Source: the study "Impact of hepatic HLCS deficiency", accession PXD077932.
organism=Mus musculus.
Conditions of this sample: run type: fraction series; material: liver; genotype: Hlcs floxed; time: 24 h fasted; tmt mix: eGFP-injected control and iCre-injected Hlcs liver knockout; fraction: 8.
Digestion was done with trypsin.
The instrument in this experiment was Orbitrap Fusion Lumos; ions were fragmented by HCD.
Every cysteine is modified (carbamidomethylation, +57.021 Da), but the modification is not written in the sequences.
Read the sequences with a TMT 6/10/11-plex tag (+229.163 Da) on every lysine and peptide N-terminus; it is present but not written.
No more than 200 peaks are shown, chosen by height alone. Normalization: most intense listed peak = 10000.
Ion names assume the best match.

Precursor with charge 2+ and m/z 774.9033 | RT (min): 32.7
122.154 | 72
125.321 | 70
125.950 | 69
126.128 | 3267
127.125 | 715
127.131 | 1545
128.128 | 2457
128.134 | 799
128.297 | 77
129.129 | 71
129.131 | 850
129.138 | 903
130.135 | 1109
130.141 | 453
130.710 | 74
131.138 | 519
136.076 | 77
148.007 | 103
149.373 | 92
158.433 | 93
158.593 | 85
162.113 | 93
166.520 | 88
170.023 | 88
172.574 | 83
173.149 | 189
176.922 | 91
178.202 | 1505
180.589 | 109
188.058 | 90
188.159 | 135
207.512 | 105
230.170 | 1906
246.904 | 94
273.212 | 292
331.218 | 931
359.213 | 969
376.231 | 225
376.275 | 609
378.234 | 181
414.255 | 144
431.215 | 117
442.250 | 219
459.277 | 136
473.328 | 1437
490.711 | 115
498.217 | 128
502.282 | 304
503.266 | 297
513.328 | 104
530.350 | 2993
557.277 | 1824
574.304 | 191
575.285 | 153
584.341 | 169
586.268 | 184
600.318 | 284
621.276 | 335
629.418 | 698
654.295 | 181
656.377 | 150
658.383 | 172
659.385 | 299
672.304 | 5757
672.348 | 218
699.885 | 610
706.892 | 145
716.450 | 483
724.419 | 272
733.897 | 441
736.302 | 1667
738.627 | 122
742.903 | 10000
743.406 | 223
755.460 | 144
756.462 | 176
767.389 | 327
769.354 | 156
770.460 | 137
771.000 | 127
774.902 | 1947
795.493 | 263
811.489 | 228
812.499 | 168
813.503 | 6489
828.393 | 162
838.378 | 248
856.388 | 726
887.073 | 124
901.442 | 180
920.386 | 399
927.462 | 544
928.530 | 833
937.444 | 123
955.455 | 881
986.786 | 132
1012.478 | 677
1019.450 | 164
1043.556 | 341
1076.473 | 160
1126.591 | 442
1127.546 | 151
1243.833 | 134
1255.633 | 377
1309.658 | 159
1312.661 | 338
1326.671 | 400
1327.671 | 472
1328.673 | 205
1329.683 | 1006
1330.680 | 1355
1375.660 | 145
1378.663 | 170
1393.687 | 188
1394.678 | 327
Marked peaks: 376.275 [y1] | 473.328 [y2] | 530.350 [y3] | 629.418 [y4] | 716.450 [y5] | 813.503 [y6] | 928.530 [y7] | 1043.556 [y8] | 359.213 [b1] | 621.276 [b3] | 736.302 [b4] | 920.386 [b6] | 1019.450 [b7] | 1076.473 [b8] | 513.328 [y3-NH3] | 795.493 [y6-H2O] | 1126.591 [y9-CH4SO] | 442.250 [b2-CH4SO] | 557.277 [b3-CH4SO] | 672.304 [b4-CH4SO] | 769.354 [b5-CH4SO] | 856.388 [b6-CH4SO] | 955.455 [b7-CH4SO] | 1012.478 [b8-CH4SO] | 331.218 [a1] | 742.903 [parent-CH4SO(2+)] | 774.902 [parent(2+)] | 230.170 [tag ion] | 126.128 [tag reporter] | 127.125 [tag reporter] | 127.131 [tag reporter] | 128.128 [tag reporter] | 128.134 [tag reporter] | 129.129 [tag reporter] | 129.131 [tag reporter] | 129.138 [tag reporter] | 130.135 [tag reporter] | 130.141 [tag reporter] | 131.138 [tag reporter] | 743.406 [parent-CH4SO(2+)+i]
Call: EM(ox)DDPSVGPK 99%
Chemical formula: C60[13C]8H111N13[15N]2O23S; Precursor error: +0.9 ppm; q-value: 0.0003; Source protein: Splicing factor 3B subunit 2 (Sf3b2, Q3UJB0); Observed mass: 1547.792 Da; Order not fixed by the main ion series: none